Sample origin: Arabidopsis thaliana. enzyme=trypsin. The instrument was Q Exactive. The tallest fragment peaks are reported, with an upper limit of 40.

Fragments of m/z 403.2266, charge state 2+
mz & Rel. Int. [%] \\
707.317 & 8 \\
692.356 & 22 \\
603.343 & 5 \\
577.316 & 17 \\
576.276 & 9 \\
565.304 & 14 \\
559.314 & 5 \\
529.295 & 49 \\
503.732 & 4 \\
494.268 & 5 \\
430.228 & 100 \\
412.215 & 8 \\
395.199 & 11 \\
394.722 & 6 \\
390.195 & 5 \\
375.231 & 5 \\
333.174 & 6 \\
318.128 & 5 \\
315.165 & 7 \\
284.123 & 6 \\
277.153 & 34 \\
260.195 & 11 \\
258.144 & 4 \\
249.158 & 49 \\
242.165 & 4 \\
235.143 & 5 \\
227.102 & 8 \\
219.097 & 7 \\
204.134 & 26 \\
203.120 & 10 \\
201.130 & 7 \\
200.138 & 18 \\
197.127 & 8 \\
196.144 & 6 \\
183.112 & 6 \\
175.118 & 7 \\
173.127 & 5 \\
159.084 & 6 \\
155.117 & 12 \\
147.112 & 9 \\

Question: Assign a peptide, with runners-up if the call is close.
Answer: IYVPEGK
Est. probability: 99%

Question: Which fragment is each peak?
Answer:
| m/z | ion |
|---|---|
| 147.112 | y1 |
| 197.127 | internal VP |
| 204.134 | y2 |
| 227.102 | internal PE |
| 249.158 | a2 |
| 277.153 | b2 |
| 284.123 | internal PEG |
| 315.165 | y3-H2O |
| 333.174 | y3 |
| 412.215 | y4-H2O |
| 430.228 | y4 |
| 529.295 | y5 |
| 692.356 | y6 |

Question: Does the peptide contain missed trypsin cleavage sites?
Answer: Missed sites: 0.

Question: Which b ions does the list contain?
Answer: b2.